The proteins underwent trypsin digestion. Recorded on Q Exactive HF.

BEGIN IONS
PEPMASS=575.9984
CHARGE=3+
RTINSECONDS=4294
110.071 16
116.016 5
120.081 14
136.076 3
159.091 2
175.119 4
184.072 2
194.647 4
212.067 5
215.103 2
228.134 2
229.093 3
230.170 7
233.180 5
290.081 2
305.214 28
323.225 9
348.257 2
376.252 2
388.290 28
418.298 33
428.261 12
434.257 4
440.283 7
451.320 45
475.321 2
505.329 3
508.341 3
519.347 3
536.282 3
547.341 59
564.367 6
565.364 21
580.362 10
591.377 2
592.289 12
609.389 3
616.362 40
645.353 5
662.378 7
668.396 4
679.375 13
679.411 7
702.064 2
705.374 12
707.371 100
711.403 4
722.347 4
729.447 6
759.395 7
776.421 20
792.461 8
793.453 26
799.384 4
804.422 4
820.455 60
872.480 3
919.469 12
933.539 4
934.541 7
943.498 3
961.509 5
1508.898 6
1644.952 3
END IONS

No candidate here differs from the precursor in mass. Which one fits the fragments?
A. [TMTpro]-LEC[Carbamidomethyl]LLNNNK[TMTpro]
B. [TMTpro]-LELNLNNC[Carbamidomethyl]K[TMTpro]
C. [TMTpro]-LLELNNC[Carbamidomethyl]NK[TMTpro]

[TMTpro]-LEC[Carbamidomethyl]LLNNNK[TMTpro], candidate A.

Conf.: 99%
Ion assignments: LN internal at 228.13; NN internal at 229.09; EC[Carbamidomethyl] internal at 290.08; tag ion at 305.21; b1 at 418.30; y1 at 451.32; a2 at 519.35; b2 at 547.34; y2 at 565.36; y3-NH3 at 662.38; a3 at 679.38; y3 at 679.41; b3 at 707.37; y4-NH3 at 776.42; a4 at 792.46; y4 at 793.45; b4 at 820.46; b5 at 933.54